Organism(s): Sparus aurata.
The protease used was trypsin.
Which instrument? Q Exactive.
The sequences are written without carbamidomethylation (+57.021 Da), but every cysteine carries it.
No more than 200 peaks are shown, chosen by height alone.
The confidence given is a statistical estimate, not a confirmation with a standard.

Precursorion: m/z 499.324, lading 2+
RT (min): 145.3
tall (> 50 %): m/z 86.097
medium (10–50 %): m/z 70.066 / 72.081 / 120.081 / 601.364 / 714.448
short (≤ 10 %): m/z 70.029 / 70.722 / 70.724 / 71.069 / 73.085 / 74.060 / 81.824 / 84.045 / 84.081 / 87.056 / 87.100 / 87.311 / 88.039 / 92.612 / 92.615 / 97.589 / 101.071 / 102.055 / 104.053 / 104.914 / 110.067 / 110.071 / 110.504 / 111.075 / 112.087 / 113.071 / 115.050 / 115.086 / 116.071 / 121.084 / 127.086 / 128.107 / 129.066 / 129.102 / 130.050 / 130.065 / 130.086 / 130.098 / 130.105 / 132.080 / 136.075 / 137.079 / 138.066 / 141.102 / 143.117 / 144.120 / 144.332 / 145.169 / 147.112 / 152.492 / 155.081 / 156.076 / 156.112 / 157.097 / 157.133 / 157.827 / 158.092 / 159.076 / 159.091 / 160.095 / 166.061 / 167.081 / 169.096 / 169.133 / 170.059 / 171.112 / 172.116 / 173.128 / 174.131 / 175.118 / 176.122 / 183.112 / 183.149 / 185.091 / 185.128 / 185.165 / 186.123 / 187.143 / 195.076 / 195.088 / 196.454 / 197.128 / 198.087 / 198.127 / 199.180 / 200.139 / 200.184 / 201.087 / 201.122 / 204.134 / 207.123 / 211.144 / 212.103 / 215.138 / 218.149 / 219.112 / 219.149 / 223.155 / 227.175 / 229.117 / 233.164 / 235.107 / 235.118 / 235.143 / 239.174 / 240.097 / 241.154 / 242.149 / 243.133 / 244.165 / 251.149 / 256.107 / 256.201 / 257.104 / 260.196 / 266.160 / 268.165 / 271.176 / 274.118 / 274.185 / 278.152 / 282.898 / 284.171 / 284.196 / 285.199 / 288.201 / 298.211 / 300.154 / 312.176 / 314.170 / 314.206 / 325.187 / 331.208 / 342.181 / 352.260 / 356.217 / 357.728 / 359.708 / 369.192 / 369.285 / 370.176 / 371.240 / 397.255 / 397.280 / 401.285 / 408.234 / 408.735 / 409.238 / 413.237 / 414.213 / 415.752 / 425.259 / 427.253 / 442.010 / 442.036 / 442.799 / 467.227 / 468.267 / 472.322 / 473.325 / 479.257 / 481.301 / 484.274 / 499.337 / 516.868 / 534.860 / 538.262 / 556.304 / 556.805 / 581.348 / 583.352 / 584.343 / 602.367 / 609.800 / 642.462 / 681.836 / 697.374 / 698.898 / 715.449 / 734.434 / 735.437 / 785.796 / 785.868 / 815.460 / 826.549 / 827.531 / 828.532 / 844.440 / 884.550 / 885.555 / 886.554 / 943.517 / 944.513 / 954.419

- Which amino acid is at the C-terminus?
  R = arginine.

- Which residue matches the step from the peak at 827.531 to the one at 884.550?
  The residue mass of glycine (G) is 57.021, which matches the gap of 57.019.

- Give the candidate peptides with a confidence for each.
    LGLLEALLR (almost certain)

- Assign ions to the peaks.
  immonium E-H2O 84.045
immonium L/I 86.097
immonium L/I 13C 87.100
immonium E 102.055
immonium R-NH3 112.087
a2 143.117
a2 13C 144.120
int. AL-CO 157.133
y1-NH3 158.092
b2 171.112
b2 13C 172.116
y1 175.118
y1 13C 176.122
int. AL 185.128
int. LL-CO 199.180
int. LL-CO 13C 200.184
int. EA 201.087
int. LE-CO 215.138
int. LL 227.175
int. LE 243.133
a3 256.201
y2-NH3 271.176
b3 284.196
b3 13C 285.199
y2 288.201
int. ALL 298.211
int. LEA 314.170
int. LLE 356.217
y6^2 357.728
a4 369.285
b4 397.280
y3 401.285
int. GLLE 413.237
int. LLEA 427.253
y4 472.322
y4 13C 473.325
y5-H2O 583.352
y5-NH3 584.343
y5 601.364
y5 13C 602.367
y6 714.448
y6 13C 715.449
y7 827.531
y7 13C 828.532
y8 884.550
y8 13C 885.555
y8 13C2 886.554